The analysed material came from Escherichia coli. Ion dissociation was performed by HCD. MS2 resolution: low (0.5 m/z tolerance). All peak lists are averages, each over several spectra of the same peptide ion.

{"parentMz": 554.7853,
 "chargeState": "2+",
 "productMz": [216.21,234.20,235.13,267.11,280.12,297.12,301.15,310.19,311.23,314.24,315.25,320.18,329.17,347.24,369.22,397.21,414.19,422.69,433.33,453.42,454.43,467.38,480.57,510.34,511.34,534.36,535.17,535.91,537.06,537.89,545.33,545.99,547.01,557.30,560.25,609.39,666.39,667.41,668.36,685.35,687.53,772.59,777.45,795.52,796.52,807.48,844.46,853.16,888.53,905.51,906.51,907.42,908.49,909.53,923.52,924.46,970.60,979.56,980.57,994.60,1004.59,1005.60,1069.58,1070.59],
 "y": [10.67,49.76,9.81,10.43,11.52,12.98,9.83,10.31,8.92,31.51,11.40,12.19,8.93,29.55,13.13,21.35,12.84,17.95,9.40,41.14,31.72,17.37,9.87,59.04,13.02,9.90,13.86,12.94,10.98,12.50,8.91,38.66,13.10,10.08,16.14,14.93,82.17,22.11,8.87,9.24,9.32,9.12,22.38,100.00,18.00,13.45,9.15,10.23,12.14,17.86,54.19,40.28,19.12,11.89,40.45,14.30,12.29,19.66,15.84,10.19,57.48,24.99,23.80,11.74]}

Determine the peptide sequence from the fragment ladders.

Given a precursor m/z of 554.7853 and a charge of 2+, the neutral mass equals 1107.556 Da.

The y ladder begins at 19.018 (water plus a proton) and is read from the C-terminus:
y2 234.20: +215.18 = possibly K/Q + S, or N + T
y3 347.24: +113.04 = L/I
y4 510.34: +163.10 = Y
y5 609.39: +99.05 = V
y6 666.39: +57.00 = G
y7 795.52: +129.13 = E
y8 923.52: +128.00 = K/Q
y9 994.60: +71.08 = A
Mass difference, last y ion to MH+: 113.96 = N

Together the steps give NA(K/Q)EGVYL[215.18], with each open stretch written as its mass. L is written for L/I.

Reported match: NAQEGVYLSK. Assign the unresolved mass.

215.18 Da is SK, whose residues add up to 215.127.
Peptide mass: 1107.556 Da (calculated).

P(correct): 99%
Assigned peaks: 216.21 = y2-H2O; 234.20 = y2; 297.12 = b3-NH3; 314.24 = b3; 347.24 = y3; 510.34 = y4; 511.34 = y4 isotope; 545.99 = prec-H2O 2+; 609.39 = y5; 666.39 = y6; 667.41 = y6 isotope; 777.45 = y7-H2O; 795.52 = y7; 796.52 = y7 isotope; 905.51 = y8-H2O; 906.51 = y8-NH3; 907.42 = y8-NH3 isotope; 923.52 = y8; 924.46 = y8 isotope; 994.60 = y9